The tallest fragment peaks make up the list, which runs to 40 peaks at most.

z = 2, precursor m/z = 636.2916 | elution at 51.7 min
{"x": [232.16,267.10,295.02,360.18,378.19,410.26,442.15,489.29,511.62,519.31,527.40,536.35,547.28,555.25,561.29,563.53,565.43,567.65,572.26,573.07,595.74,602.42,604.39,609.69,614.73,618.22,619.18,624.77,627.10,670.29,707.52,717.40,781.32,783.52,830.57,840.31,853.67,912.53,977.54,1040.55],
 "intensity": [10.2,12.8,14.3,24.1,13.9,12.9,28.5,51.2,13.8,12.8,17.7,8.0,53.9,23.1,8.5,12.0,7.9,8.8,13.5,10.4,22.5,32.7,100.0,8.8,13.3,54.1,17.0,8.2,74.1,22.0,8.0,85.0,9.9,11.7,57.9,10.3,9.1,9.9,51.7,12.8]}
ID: M[+15.9949]FM[+15.9949]IDLEQGR
Confidence: 99%
Modified residues: oxidation on M1 and oxidation on M3
Intensity explained: 53%
Observed mass: 1270.569 Da
Explained peaks:
- y6, 717.40
- p-18^2, 627.10
- y7, 830.57
- y8, 977.54
- y4, 489.29
- y5, 602.42
- b3, 442.15
- y3, 360.18
- b4, 555.25
- b5, 670.29
- b2, 295.02
- a2, 267.10
- b8, 1040.55
- b6, 783.52
- y2, 232.16
- b7, 912.53

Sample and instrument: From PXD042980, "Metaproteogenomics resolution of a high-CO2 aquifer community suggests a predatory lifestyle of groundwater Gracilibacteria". Metaproteogenomics of a high-CO2 cold-water geyser groundwater community enriched in Gracilibacteria, sampled over a 12-day time series. Groundwater was sequentially filtered onto 0.2-µm and 0.1-µm filters; metaproteomes were measured for a time series of 0.2-µm filters, pooled size fractions and a bulk 0.1-µm filter to infer Gracilibacteria lifestyle from expressed proteins. Experimental condition: organism: groundwater microbial community; material: filtered groundwater biomass; setting: high-CO2 cold-water geyser groundwater; extract: SDS protein extract, in-gel tryptic digest. Digested with trypsin. These are CID spectra acquired on LTQ Orbitrap Elite. MS2 resolution: low (0.5 m/z tolerance).